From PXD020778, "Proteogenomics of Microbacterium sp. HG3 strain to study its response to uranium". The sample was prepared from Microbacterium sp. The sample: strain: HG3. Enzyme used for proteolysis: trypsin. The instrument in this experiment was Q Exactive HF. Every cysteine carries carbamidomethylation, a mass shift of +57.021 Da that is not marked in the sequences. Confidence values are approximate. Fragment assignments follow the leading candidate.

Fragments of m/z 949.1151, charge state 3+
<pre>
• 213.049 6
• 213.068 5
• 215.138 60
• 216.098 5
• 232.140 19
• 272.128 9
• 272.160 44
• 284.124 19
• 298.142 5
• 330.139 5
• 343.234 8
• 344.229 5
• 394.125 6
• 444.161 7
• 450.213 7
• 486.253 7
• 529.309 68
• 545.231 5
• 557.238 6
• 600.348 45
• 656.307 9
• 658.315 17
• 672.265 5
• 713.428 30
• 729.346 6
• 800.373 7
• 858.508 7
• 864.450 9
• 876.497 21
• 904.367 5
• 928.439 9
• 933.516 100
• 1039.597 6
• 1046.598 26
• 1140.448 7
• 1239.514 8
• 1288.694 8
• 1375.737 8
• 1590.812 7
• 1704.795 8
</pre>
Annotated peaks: 450.213 [y4] | 658.315 [y6] | 729.346 [y7] | 800.373 [y8] | 928.439 [y9] | 1704.795 [y17] | 215.138 [b2] | 272.160 [b3] | 486.253 [b5] | 216.098 [int(SGA)] | 284.124 [int(DPA)] | 557.238 [int(PADCL)] | 656.307 [int(PADCLV)]
Proposed sequence: TLGVDPADCLVFEDSGAGIQAAHAAGM(ox)R - 0.90
Chemical formula: C119H189N35O42S2; Precursor error: +2.2 ppm; Explained intensity: 32%; Cleavages seen: 9 of 27; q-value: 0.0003; Observed mass: 2844.323 Da; Stretches of unproven order: T1-L2, V4-D5, P6-V11, F12-I19, H23-A24, A25-R28